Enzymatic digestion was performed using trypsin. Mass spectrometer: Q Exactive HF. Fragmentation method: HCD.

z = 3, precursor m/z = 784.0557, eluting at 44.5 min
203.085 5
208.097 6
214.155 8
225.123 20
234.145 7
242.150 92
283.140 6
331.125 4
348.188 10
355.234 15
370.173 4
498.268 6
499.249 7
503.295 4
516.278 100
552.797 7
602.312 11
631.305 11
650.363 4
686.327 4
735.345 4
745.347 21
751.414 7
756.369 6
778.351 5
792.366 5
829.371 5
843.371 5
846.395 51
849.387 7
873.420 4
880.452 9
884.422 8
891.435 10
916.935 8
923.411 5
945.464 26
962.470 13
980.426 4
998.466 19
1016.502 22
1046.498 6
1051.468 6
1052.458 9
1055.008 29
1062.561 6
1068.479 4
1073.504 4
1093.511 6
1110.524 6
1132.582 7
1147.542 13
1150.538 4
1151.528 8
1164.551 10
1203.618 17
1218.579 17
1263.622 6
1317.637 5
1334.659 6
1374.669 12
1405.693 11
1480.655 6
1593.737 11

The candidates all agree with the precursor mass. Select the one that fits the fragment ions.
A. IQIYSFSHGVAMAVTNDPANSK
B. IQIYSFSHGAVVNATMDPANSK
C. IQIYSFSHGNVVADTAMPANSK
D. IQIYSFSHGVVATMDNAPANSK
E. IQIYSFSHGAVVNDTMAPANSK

It is A, IQIYSFSHGVAMAVTNDPANSK.

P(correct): 99%
Fragment assignments:
  234.145 y2
  348.188 y3
  516.278 y5
  631.305 y6
  745.347 y7
  846.395 y8
  945.464 y9
  1016.502 y10
  1147.542 y11
  1218.579 y12
  1317.637 y13
  1374.669 y14
  756.369 y15^2+
  873.420 y17^2+
  916.935 y18^2+
  998.466 y19^2+
  1055.008 y20^2+
  242.150 b2
  355.234 b3
  1132.582 b10
  1203.618 b11
  602.312 b11^2+
  1334.659 b12
  1405.693 b13
  498.268 y5-H2O
  499.249 y5-NH3
  829.371 y8-NH3
  1046.498 y20-NH3^2+
  1110.524 y21-NH3^2+
  225.123 b2-NH3
  1093.511 b21-H2O^2+
  214.155 a2
  203.085 int(AM)
  283.140 int(PAN)
  331.125 int(TND)
  370.173 int(PANS)